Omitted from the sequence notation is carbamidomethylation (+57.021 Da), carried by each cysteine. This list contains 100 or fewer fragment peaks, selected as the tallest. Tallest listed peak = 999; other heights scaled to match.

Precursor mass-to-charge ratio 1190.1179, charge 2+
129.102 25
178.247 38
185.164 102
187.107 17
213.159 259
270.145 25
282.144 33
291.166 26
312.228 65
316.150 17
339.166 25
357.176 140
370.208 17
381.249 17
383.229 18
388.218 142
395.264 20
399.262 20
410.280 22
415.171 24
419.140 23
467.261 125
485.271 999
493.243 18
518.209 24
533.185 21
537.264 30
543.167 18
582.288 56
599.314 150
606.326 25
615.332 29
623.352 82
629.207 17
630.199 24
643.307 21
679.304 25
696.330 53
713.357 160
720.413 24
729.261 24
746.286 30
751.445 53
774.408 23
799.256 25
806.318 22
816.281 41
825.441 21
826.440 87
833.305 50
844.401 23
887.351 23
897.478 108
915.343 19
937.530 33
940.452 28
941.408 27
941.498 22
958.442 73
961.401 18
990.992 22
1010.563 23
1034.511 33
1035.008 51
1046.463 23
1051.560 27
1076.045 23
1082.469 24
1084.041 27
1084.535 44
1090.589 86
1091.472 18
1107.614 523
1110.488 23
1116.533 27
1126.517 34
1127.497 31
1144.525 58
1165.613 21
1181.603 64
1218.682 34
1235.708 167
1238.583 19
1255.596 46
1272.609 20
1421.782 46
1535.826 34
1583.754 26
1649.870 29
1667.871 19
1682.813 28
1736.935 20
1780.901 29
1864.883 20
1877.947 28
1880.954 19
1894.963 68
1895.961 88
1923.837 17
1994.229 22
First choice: none found

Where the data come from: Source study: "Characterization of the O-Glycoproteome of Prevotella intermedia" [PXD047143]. Sample: Prevotella intermedia ATCC 25611 = DSM 20706. The sample: strain: ATCC 25611. Proteins were subjected to digestion with trypsin. The instrument was Orbitrap Fusion Lumos.